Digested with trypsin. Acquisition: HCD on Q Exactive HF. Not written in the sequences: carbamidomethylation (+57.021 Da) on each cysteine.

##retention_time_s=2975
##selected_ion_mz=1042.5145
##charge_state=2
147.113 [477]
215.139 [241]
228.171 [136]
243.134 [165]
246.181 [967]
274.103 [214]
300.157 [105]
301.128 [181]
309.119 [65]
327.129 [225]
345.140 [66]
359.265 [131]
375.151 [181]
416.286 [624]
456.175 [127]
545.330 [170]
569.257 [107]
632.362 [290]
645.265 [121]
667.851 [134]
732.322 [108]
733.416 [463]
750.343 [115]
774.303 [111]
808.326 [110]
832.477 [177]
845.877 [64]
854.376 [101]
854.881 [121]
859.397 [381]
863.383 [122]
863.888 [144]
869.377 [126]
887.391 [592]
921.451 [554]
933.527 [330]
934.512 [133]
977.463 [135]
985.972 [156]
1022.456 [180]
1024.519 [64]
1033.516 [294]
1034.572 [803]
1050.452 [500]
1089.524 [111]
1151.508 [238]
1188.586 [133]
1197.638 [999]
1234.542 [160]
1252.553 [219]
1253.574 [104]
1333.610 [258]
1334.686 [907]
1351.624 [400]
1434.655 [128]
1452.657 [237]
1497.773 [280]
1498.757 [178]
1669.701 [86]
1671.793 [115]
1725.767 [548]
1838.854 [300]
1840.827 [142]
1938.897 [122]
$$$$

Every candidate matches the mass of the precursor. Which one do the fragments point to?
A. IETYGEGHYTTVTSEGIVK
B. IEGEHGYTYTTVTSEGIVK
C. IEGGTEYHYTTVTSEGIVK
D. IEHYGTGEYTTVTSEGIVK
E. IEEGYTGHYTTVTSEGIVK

C (IEGGTEYHYTTVTSEGIVK). Per candidate, the matched b and y ions number 26 for A, 24 for B, 28 for C, 23 for D and 26 for E.

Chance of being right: 0.99
Explained peaks: 147.11: y1; 215.14: a2; 228.17: y2-H2O; 243.13: b2; 246.18: y2; 274.10: internal-SEG; 300.16: b3; 301.13: internal-YH; 345.14: internal-EGGT; 359.27: y3; 375.15: internal-TSEG; 416.29: y4; 545.33: y5; 569.26: b6-H2O; 632.36: y6; 667.85: y12++; 732.32: b7-H2O; 733.42: y7; 750.34: b7; 832.48: y8; 854.38: b16-H2O++; 854.88: b16-H2O++ isotope; 859.40: a8; 863.38: b16++; 863.89: b16++ isotope; 869.38: b8-H2O; 887.39: b8; 921.45: y17++; 933.53: y9; 977.46: y18-NH3++; 985.97: y18++; 1022.46: a9; 1033.52: precursor-H2O++; 1034.57: y10; 1050.45: b9; 1151.51: b10; 1197.64: y11; 1234.54: b11-H2O; 1252.55: b11; 1333.61: b12-H2O; 1334.69: y12; 1351.62: b12; 1434.66: b13-H2O; 1452.66: b13; 1497.77: y13; 1725.77: b16; 1838.85: b17